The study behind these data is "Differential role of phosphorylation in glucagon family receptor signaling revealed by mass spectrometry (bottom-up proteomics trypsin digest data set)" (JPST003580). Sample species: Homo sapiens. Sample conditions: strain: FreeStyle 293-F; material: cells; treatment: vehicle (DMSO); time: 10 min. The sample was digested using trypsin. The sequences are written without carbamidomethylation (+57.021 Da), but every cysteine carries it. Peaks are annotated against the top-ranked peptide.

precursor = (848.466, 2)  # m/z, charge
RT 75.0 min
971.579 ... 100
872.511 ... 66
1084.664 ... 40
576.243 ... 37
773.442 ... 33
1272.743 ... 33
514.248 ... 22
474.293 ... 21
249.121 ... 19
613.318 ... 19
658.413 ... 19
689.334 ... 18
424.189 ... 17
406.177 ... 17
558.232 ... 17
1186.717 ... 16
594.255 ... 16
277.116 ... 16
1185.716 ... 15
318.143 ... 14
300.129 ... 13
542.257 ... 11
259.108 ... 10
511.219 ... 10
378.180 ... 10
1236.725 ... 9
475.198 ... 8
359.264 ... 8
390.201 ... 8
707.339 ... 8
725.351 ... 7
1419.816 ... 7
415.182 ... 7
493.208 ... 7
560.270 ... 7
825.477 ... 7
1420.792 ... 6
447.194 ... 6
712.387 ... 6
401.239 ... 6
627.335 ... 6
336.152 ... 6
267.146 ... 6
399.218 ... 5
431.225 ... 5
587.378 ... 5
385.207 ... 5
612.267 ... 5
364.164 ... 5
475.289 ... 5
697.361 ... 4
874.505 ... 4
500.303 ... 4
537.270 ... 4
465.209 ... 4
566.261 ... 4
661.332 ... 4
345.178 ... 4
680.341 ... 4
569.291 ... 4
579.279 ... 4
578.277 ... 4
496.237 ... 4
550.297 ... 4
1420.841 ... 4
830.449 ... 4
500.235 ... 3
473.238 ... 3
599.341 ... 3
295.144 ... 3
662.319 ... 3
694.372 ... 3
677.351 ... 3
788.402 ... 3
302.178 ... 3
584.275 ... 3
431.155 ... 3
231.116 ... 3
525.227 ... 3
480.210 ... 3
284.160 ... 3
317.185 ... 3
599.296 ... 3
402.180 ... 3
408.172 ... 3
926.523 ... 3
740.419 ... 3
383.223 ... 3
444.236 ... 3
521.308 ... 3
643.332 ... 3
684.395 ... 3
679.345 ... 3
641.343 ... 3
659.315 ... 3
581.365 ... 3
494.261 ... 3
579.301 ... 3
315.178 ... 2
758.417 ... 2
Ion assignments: 971.579 is y9, 872.511 is y8, 1084.664 is y10, 773.442 is y7, 1272.743 is y12, 474.293 is y4, 249.121 is a2, 658.413 is y6, 424.189 is b3, 406.177 is b3-H2O, 1186.717 is y11 isotope, 594.255 is b5-H2O, 277.116 is b2, 1185.716 is y11, 259.108 is b2-H2O, 511.219 is b4, 359.264 is y3, 707.339 is b6-H2O, 725.351 is b6, 1419.816 is y13, 415.182 is internal-DAID, 493.208 is b4-H2O, 401.239 is internal-STIV, 587.378 is y5, 385.207 is internal-VVDA, 612.267 is b5, 697.361 is a6, 295.144 is internal-FF, 584.275 is a5
First choice: EFFSTIVVDAIDVLK [high, 99%]
Mods: none
Formula: C80H126N16O24
Monoisotopic mass: 1694.9131 Da
Intensity explained: 56%
Bonds covered: 11 of 14
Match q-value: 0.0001
Protein match: DNA-dependent protein kinase catalytic subunit (PRKDC, P78527)
Location: 1838-1852
Protein's organism: Homo sapiens